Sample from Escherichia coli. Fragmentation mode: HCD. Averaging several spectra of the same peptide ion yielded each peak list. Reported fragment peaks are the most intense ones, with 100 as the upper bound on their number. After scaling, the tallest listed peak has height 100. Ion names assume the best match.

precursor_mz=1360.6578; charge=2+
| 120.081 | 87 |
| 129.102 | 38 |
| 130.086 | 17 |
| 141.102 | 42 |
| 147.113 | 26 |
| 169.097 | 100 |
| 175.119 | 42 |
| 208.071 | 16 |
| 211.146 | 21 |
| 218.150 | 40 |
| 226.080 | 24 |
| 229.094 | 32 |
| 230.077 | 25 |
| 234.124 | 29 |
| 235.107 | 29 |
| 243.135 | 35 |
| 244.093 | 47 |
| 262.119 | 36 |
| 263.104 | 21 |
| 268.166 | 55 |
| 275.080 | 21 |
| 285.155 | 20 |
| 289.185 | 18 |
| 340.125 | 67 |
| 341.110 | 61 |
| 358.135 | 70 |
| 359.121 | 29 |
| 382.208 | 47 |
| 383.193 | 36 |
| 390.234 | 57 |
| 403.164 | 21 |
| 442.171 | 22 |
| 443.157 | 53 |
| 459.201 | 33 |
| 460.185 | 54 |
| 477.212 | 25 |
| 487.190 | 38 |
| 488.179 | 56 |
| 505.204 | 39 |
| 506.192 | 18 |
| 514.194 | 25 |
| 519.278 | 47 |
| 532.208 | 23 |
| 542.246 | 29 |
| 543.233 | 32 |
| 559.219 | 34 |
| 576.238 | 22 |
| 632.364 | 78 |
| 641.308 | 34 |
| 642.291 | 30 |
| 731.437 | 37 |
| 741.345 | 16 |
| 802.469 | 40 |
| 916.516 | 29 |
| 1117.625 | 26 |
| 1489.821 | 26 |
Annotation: y1 at 147.113; y2 at 218.150; y3 at 289.185; y4 at 390.234; y5 at 519.278; y6 at 632.364; y7 at 731.437; y8 at 802.469; y11 at 1117.625; b2 at 244.093; b3 at 358.135; b4 at 505.204; b5 at 576.238; y1-H2O at 129.102; y1-NH3 at 130.086; b2-H2O at 226.080; b3-H2O at 340.125; b3-NH3 at 341.110; b4-H2O at 487.190; b4-NH3 at 488.179; b5-NH3 at 559.219; a4 at 477.212; internal-PA-CO at 141.102; internal-PA at 169.097; internal-LP at 211.146; internal-NN at 229.094; internal-NF-CO at 234.124; internal-LE at 243.135; internal-NF at 262.119; internal-PAV at 268.166; internal-PAVN[Deamidated] at 383.193; internal-PAVN[Deamidated]C[Carbamidomethyl]V at 642.291; Imm-F at 120.081
Candidates:
1. ENNFALPAVN[Deamidated]C[Carbamidomethyl]VGTDSIN[Deamidated]AVLETAAK (95%)
Mods: deamidation on N10, carbamidomethylation on C11 and deamidation on N18; Explained intensity: 68%; Bonds covered: 13 of 25; Organism: Escherichia coli